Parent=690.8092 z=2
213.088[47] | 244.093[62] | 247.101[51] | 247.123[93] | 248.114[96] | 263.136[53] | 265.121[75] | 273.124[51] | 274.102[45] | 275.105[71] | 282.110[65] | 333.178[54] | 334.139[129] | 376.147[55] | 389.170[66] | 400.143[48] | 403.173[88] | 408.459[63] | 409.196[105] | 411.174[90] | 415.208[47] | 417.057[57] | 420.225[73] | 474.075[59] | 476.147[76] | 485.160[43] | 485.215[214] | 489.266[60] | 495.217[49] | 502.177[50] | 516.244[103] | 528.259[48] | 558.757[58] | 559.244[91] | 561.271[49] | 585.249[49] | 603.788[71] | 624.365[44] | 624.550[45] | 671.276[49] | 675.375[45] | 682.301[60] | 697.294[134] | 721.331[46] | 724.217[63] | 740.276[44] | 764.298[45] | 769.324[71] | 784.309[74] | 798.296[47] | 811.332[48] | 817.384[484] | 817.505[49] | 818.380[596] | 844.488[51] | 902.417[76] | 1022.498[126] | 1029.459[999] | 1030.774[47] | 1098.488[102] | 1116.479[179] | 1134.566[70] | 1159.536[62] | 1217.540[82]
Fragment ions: {"333.178": "y3", "489.266": "y5", "817.384": "y8", "409.196": "y8^2+", "1029.459": "y10", "1116.479": "y11", "558.757": "y11^2+", "1217.540": "y12", "265.121": "b2", "1098.488": "y11-H2O", "334.139": "b3-H2O", "682.301": "precursor-NH3^2+", "485.215": "int(PC(cam)AGV)"}
Best hit: YTSPDPC(cam)AGVADK, probability 99%
Mods: carbamidomethylation on C7
Precursor mass error: +0.8 ppm
Cleavages seen: 6 of 12
Protein match: Metalloprotease PmbA (pmbA, P0AFK1)

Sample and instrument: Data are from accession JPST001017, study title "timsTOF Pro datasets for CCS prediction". The sample originates from Escherichia coli. Tryptic digest of E. coli proteins, SCX StageTip fractionation, LC-MS/MS on timsTOF Pro with trapped ion mobility. Sample details: run type: fraction series; extract: tryptic digest, SCX StageTip fractionation; fraction: SCX fraction 2. Digest: trypsin. MS/MS acquired on timsTOF Pro.